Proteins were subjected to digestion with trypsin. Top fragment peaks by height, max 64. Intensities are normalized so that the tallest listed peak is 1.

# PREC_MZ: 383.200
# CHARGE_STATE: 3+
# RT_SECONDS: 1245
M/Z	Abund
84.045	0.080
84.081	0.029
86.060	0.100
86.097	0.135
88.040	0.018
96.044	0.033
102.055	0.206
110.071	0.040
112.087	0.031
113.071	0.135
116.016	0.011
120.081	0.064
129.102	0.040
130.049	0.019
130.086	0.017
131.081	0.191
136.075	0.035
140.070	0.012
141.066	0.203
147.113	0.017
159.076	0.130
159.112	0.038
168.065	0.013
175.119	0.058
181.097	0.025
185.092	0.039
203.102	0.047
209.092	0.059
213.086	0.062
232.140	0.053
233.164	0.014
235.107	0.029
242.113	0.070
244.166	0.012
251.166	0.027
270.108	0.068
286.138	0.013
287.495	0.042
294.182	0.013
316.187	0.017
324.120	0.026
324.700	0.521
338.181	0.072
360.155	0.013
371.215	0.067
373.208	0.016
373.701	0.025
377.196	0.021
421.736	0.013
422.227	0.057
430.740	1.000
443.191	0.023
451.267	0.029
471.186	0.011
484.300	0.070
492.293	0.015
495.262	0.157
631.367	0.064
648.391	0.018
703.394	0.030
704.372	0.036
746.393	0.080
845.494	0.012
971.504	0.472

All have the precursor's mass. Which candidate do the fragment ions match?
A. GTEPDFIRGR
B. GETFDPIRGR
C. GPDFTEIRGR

A, namely GTEPDFIRGR.

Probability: 99%
Peak annotations: 430.740: y7++, 324.700: y5++, 971.504: y8-H2O+, 102.055: immonium E, 141.066: b2-H2O+, 131.081: a2+, 495.262: y8++, 86.097: immonium L/I, 159.076: b2+, 746.393: y6-NH3+, 84.045: immonium E-H2O, 484.300: y4-NH3+, 270.108: b3-H2O+, 371.215: y3-NH3+, 631.367: y5-NH3+, 120.081: immonium F, 213.086: PD internal, 175.119: y1+, 422.227: y7-NH3++, 232.140: y2+, 287.495: y7+++, 185.092: PD-CO internal, 112.087: immonium R-NH3, 251.166: y4++, 373.701: y6-NH3++, 377.196: p-H2O+++, 88.040: immonium D, 648.391: y5+, 316.187: y5-NH3++, 373.208: y6-H2O++, 360.155: PDF internal, 421.736: y7-H2O++